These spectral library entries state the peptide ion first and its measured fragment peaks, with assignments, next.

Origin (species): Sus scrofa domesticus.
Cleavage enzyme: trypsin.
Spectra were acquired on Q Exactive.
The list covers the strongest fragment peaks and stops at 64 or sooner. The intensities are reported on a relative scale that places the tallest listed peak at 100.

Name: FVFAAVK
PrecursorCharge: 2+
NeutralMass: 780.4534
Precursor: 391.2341
mzs: [103.054, 120.081, 129.102, 130.086, 143.118, 147.113, 149.023, 167.034, 191.118, 219.113, 219.149, 228.171, 245.127, 246.181, 247.144, 290.149, 303.669, 317.218, 318.180, 361.223, 388.254, 389.217, 535.323, 634.393]
intensities: [2.1, 100.0, 8.2, 4.6, 3.5, 11.6, 22.0, 3.0, 2.8, 16.6, 38.9, 1.1, 1.0, 12.0, 6.6, 29.3, 2.0, 8.9, 5.2, 6.8, 7.2, 5.1, 20.0, 4.4]
ann: [null, "immonium F", "y1-H2O", "y1-NH3", null, "y1", null, null, "int. FA-CO", "int. FA", "a2", "y2-H2O", null, "y2", "b2", "int. FAA", null, "y3", "int. VFA", null, "y4", "int. VFAA", "y5", "y6"]
Reliability: near certain

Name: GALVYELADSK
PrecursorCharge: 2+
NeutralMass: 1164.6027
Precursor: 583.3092
mzs: [101.071, 102.055, 110.072, 120.081, 129.066, 129.102, 130.086, 136.075, 141.102, 143.118, 147.113, 157.097, 157.133, 159.076, 171.113, 173.129, 175.119, 183.113, 185.092, 185.128, 185.165, 187.072, 197.128, 199.107, 199.180, 201.122, 209.104, 213.087, 213.159, 214.155, 215.139, 216.135, 228.134, 234.144, 235.144, 242.149, 263.139, 265.118, 292.131, 293.113, 300.153, 313.223, 341.219, 349.170, 392.181, 402.197, 406.196, 420.209, 429.198, 505.270, 512.302, 533.292, 569.274, 592.254, 644.324, 662.335, 668.337, 767.410, 825.397, 860.467, 895.470, 924.466, 937.459, 938.469]
intensities: [18.4, 6.5, 36.9, 38.4, 11.1, 49.1, 11.5, 45.5, 5.8, 3.3, 17.3, 3.3, 6.5, 6.7, 7.7, 5.4, 16.9, 6.9, 3.0, 5.8, 30.7, 2.9, 23.8, 5.4, 9.0, 6.3, 2.9, 7.3, 6.5, 5.5, 3.1, 5.7, 7.4, 41.0, 11.7, 100.0, 6.8, 6.6, 3.0, 26.5, 10.5, 7.4, 3.3, 28.1, 10.6, 5.2, 12.3, 23.1, 3.3, 2.8, 2.8, 29.5, 6.0, 2.9, 6.8, 24.1, 6.8, 6.5, 80.9, 3.2, 5.7, 25.0, 5.4, 14.2]
ann: ["a2", "immonium E", null, null, "b2", "y1-H2O", "y1-NH3", "immonium Y", null, null, "y1", null, "int. AL-CO", "int. AD-CO", null, null, null, null, null, "int. AL", "int. LV-CO", "int. AD", null, null, null, null, null, null, "int. LV", "a3", null, "y2-H2O", null, "y2", "int. VY-CO", "b3", "int. VY", "int. YE-CO", null, "int. YE", "int. LAD", "a4", "b4", "y3", "int. VYE", "y4-H2O", "int. YEL", "y4", "int. ELAD", null, null, "y5", null, null, "y6-H2O", "y6", null, null, "y7", null, null, "y8", null, null]
Reliability: near certain

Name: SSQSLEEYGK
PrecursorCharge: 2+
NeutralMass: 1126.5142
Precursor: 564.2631
mzs: [101.071, 102.055, 105.066, 110.071, 115.087, 120.081, 129.066, 129.102, 130.086, 131.082, 136.076, 143.118, 147.076, 147.113, 157.061, 159.077, 167.093, 171.076, 173.128, 175.071, 175.119, 178.053, 181.061, 186.123, 198.087, 201.123, 204.134, 216.098, 243.134, 259.094, 285.120, 330.167, 359.205, 367.198, 397.194, 398.196, 401.171, 415.203, 425.747, 441.197, 459.211, 468.228, 478.227, 485.235, 493.742, 494.238, 496.242, 500.236, 502.753, 503.247, 508.752, 511.757, 517.756, 526.761, 554.787, 607.268, 620.312, 625.281, 738.369, 753.433, 825.399, 850.495, 936.435, 953.439]
intensities: [100.0, 31.1, 13.6, 22.0, 9.3, 13.8, 35.8, 83.5, 18.7, 11.3, 34.8, 11.5, 57.4, 28.2, 19.1, 9.8, 9.2, 13.1, 24.0, 29.2, 30.8, 14.6, 10.0, 19.0, 17.1, 24.5, 53.3, 22.6, 14.2, 16.9, 14.7, 8.3, 16.0, 76.9, 14.2, 18.0, 9.5, 11.5, 23.3, 10.2, 12.7, 29.6, 16.5, 12.7, 12.1, 28.4, 37.8, 20.9, 29.4, 15.2, 26.1, 23.6, 31.0, 10.2, 10.7, 15.4, 13.3, 34.1, 26.4, 9.5, 68.0, 19.0, 23.7, 10.2]
ann: ["immonium Q", "immonium E", null, null, null, null, null, "y1-H2O", "y1-NH3", null, "immonium Y", null, "a2", "y1", "b2-H2O", null, null, null, "int. SL-CO", "b2", null, null, null, "y2-H2O", "int. SQ-H2O", "int. SL", "y2", "int. SQ", "int. LE", "int. EE", "b3-H2O", "int. SLE", null, "y3", null, null, null, null, null, null, "int. SLEE", "y8-H2O++", "y4-H2O", "b5-H2O", null, null, "y4", null, null, "b5", null, null, null, null, null, "y5-H2O", null, "y5", "y6", null, "y7", null, "y8-NH3", null]
Reliability: near certain

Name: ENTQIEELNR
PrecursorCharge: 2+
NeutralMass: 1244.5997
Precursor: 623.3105
mzs: [101.071, 104.017, 120.081, 129.066, 129.103, 130.086, 133.061, 136.075, 147.059, 147.113, 157.134, 163.440, 175.119, 185.129, 193.097, 198.087, 199.071, 205.098, 207.113, 216.098, 217.082, 221.092, 233.091, 234.108, 239.085, 242.150, 244.093, 258.108, 272.135, 289.161, 310.122, 322.187, 327.128, 338.117, 345.139, 353.183, 372.703, 373.136, 402.245, 439.144, 501.180, 506.264, 531.291, 572.273, 589.303, 641.338, 642.316, 647.344, 659.346, 690.350, 705.363, 726.384, 727.372, 744.396, 772.432, 776.360, 791.400, 883.459, 901.473, 907.463, 938.455, 1012.496, 1025.488, 1029.527]
intensities: [33.1, 30.6, 24.6, 16.6, 25.4, 15.9, 13.8, 41.7, 17.6, 17.3, 5.7, 9.6, 49.9, 7.2, 29.2, 5.6, 14.4, 7.9, 7.1, 19.2, 17.3, 6.9, 18.2, 23.1, 13.4, 15.9, 31.1, 13.5, 20.6, 21.3, 100.0, 31.5, 14.7, 29.4, 23.1, 6.2, 8.0, 6.4, 28.8, 5.5, 16.4, 14.0, 33.6, 5.4, 7.1, 8.3, 6.3, 15.4, 60.8, 21.1, 6.4, 14.1, 11.7, 94.2, 62.4, 6.6, 24.9, 8.4, 81.0, 40.3, 14.0, 7.2, 7.2, 12.8]
ann: ["immonium Q", null, null, null, null, null, null, null, null, null, null, null, "y1", null, null, null, null, null, null, "a2", null, null, null, null, null, null, "b2", null, "y2-NH3", "y2", null, null, "b3-H2O", null, "b3", null, null, null, "y3", null, null, null, "y4", null, null, null, "y5-H2O", null, null, null, null, null, null, null, null, null, null, "y7-H2O", "y7", null, null, null, null, null]
Reliability: near certain